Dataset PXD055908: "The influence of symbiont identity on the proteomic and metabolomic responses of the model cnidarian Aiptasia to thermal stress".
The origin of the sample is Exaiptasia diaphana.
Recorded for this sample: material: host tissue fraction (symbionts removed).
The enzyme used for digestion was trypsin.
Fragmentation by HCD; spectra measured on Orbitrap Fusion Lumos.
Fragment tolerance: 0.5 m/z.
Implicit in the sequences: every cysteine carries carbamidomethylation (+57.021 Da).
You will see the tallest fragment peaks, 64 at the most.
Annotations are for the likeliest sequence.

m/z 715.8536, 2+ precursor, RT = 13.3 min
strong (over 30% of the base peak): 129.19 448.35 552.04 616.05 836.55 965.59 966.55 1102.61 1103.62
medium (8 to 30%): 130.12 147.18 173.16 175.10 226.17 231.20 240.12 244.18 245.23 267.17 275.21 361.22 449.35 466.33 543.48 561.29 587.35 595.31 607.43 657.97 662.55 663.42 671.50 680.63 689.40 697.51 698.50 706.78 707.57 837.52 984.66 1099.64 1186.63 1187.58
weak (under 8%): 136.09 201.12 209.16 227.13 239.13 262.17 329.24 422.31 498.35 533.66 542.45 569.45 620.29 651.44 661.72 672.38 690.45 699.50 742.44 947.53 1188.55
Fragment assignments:
965.59 y8
552.04 y9(2+)
1102.61 y9
836.55 y7
616.05 y10(2+)
966.55 y8+i
448.35 b4-H2O
1103.62 y9+i
706.78 p-H2O(2+)
837.52 y7+i
689.40 y6
595.31 b5
561.29 y5
175.10 y1
361.22 y3
244.18 y2-H2O
671.50 y11-H2O(2+) or y6-H2O
680.63 y11(2+)
449.35 b4-H2O+i
173.16 a2
466.33 b4
947.53 y8-H2O
690.45 y6+i
262.17 y2
201.12 b2
742.44 b6
329.24 b3
Likeliest peptide: AEKHEFQAEVSR
Posterior probability: 99%
PTMs: none; Precursor error: -1.6 ppm; Share of listed intensity explained: 60%; Cleavages seen: 10 of 11; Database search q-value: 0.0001; Residues whose order the peaks leave open: A8-E9